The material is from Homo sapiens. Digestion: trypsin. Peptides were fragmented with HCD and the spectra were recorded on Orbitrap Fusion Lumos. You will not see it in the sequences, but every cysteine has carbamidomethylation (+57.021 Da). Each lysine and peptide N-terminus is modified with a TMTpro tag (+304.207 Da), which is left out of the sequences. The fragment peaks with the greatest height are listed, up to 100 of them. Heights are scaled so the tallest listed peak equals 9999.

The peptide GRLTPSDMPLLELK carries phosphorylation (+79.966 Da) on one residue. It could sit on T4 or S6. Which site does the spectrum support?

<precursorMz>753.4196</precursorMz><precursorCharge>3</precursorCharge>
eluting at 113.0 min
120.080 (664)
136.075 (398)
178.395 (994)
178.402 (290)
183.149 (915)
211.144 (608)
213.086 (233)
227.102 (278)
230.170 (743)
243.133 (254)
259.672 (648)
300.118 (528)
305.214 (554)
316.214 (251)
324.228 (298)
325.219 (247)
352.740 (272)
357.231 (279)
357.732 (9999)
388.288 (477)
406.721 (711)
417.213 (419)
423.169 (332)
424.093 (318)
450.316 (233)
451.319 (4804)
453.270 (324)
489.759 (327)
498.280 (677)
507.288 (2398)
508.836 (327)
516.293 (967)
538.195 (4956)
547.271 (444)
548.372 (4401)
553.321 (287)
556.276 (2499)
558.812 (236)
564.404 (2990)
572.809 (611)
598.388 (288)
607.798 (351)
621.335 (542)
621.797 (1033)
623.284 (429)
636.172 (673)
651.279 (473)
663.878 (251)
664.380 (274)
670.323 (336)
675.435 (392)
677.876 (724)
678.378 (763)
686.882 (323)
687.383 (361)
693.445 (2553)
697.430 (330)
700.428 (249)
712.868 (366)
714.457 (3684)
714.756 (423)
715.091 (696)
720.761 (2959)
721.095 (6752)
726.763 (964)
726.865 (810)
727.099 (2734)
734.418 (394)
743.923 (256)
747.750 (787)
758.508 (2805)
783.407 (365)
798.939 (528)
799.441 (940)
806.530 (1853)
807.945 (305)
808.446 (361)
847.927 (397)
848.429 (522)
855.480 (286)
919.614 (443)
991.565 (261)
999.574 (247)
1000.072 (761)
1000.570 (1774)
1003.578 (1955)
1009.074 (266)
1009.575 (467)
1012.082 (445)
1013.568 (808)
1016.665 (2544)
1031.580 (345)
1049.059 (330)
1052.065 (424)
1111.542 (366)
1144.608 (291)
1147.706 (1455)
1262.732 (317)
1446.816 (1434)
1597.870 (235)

It is on T4, making the peptide GRLT[Phospho]PSDMPLLELK. T4 accounts for b4++ at 406.721 and y10 at 1446.816, which S6 cannot do.

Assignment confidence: 0.99
Explained peaks:
183.149 internal PL-CO
211.144 internal PL
243.133 internal LE
259.672 b2++
300.118 internal PSD
305.214 cleaved tag
316.214 b3++
324.228 internal PLL
357.732 b4-H3PO4++
406.721 b4++
451.319 y1
453.270 internal PLLE
489.759 b6-H2O++
507.288 b7-H3PO4++
508.836 y6++
547.271 b7-H2O++
556.276 b7++
564.404 y2
572.809 b8-H3PO4++
621.335 b9-H3PO4++
621.797 b8++
670.323 b9++
675.435 y3-H2O
677.876 b10-H3PO4++
678.378 b10-H3PO4++ isotope
693.445 y3
714.457 b4-H3PO4
720.761 prec-H3PO4+++
721.095 prec-H3PO4+++ isotope
726.865 b10++
734.418 b11-H3PO4++
747.750 prec-NH3+++
783.407 b11++
798.939 b12-H3PO4++
799.441 b12-H3PO4++ isotope
806.530 y4
847.927 b12++
848.429 b12++ isotope
855.480 b13-H3PO4++
919.614 y5
1013.568 b7-H3PO4
1016.665 y6
1111.542 b7
1144.608 b8-H3PO4
1147.706 y7
1262.732 y8
1446.816 y10